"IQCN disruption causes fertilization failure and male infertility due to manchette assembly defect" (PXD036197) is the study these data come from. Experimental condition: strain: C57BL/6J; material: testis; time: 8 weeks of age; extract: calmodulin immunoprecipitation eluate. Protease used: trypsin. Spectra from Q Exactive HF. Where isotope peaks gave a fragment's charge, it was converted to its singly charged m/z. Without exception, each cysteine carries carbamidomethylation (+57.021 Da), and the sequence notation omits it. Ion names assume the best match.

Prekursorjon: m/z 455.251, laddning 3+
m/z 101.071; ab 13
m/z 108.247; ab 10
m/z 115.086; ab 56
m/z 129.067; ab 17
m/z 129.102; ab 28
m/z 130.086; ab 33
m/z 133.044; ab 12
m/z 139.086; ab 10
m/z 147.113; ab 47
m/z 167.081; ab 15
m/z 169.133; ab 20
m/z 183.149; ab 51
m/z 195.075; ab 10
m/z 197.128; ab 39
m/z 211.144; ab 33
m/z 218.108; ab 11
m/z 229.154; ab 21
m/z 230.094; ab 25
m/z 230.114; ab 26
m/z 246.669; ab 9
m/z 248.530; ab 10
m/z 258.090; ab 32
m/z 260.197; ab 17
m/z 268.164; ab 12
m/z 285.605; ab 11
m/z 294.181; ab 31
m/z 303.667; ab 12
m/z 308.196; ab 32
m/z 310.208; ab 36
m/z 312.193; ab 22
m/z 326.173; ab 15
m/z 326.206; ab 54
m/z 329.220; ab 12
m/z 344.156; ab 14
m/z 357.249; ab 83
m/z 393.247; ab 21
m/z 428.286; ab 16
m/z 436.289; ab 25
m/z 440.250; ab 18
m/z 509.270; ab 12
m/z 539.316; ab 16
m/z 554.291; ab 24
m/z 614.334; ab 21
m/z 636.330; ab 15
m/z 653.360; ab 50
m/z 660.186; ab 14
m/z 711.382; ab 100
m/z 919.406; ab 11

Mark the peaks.
147.113 is y1 +K, 260.197 is y2 +L, 357.249 is y3 +P, 614.334 is y5 +CP, 711.382 is y6 +P, 197.128 is b2 +VP, 310.208 is b3 +I, 539.316 is b5 +TQ, 653.360 is b6 +N, 129.102 is y1-H2O, 130.086 is y1-NH3, 436.289 is y4-H2O, 393.247 is b4-H2O, 636.330 is b6-NH3, 169.133 is a2, 183.149 is internal PI-CO, 211.144 is internal PI, 230.094 is internal PC-CO, 230.114 is internal TQ, 258.090 is internal PC, 294.181 is internal PIT-H2O, 308.196 is internal PPL, 312.193 is internal PIT, 344.156 is internal TQN, 440.250 is internal PITQ, 554.291 is internal PITQN, 101.071 is immonium Q, 133.044 is immonium C(cam)

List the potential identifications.
VPITQNPCPPLK
ID confidence: 0.98

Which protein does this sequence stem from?
Ig-like domain-containing protein (Q9D8L4), residues 239 to 250 (not unique: other genes encoding it, 3).

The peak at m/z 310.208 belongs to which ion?
The m/z 310.208 peak is b3, meaning the first 3 residues (VPI), charge 1+.

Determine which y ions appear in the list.
y1, y2, y3, y5 and y6.

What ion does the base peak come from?
The ion at m/z 711.382 is y6, corresponding to the last 6 residues (PCPPLK), charge 1+.